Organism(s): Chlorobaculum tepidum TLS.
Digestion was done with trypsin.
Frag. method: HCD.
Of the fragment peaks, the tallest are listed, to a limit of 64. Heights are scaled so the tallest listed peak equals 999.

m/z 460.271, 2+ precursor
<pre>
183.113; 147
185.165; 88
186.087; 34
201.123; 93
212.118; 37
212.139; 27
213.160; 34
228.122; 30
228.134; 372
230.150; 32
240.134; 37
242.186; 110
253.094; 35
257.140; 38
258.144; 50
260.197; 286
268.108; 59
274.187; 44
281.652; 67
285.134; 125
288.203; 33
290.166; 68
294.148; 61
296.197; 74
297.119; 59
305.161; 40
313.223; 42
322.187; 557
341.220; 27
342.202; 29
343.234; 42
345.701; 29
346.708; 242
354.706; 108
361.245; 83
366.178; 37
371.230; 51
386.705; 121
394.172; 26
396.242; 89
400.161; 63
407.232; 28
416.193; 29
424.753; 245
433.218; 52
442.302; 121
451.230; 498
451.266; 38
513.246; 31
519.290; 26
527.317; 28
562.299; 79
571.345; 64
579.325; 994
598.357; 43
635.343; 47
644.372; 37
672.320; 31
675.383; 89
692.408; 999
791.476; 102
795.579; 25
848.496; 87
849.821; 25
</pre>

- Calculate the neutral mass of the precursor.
  Evaluating 2 × (m/z − 1.00728) gives 918.527 Da.

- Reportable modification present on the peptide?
  No, there is none to report.

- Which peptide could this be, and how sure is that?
  1) AGVLKEFR - confident

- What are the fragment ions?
  692.408 = y5, 579.325 = y4, 322.187 = y2, 451.230 = y3, 228.134 = b3, 424.753 = y7 2+, 346.708 = y5 2+, 242.186 = internal LK, 791.476 = y6, 675.383 = y5-NH3, 396.242 = y6 2+, 185.165 = internal VL-CO, 848.496 = y7, 562.299 = y4-NH3, 290.166 = y4 2+, 281.652 = y4-NH3 2+, 433.218 = y3-H2O, 371.230 = internal LKE, 258.144 = internal KE, 598.357 = b6, 313.223 = a4, 305.161 = y2-NH3, 451.266 = parent-H2O 2+, 240.134 = internal KE-H2O, 213.160 = internal VL, 230.150 = internal KE-CO, 341.220 = b4

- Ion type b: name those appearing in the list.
  b3, b4 and b6.

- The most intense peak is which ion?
  m/z 692.408 represents y5, namely the last 5 residues (LKEFR), charge 1+.

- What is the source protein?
  Small ribosomal subunit protein bS21 (rpsU, Q8KB70), residues 26 to 33.

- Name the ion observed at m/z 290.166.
  The ion observed at m/z 290.166 is y4 2+. It represents the last 4 residues (KEFR), charge 2+.